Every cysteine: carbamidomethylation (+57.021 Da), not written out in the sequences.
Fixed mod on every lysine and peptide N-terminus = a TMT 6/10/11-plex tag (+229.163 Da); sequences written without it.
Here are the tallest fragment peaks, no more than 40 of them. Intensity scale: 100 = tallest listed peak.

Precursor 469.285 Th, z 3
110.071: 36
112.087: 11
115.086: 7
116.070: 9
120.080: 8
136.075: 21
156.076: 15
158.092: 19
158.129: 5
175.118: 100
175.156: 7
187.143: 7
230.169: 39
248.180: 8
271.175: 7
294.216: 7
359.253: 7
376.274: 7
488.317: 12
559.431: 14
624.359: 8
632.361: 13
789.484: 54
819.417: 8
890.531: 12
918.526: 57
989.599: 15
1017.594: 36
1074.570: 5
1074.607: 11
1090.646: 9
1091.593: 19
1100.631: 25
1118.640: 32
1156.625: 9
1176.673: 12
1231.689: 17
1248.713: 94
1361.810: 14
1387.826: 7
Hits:
* KSDEVTLR: confident, 99%
Mods: only the fixed ones
Share of listed intensity explained: 57%
Bonds covered: 6 of 7
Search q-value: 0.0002
Protein: Uncharacterized protein (NEMVEDRAFT_v1g236985, A7S713)
Position in protein: 288-295
Taxon: Nematostella vectensis
Neutral mass: 1404.833 Da
What each peak is: imm(R-17) = 112.087, y1-17 = 158.092, y1 = 175.118, cleaved tag = 230.169, y2-17 = 271.175, b1^2+ = 294.216, y4 = 488.317, a1 = 559.431, b3 = 789.484, y7 = 819.417, a4 = 890.531, b4 = 918.526, a5 = 989.599, b5 = 1017.594, a6 = 1090.646, b6-18 = 1100.631, b6 = 1118.640

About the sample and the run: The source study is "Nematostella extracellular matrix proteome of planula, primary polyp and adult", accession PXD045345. Species sampled: Nematostella vectensis. Sample conditions: material: decellularized mesoglea (extracellular matrix). Protease: trypsin. Measured on Q Exactive.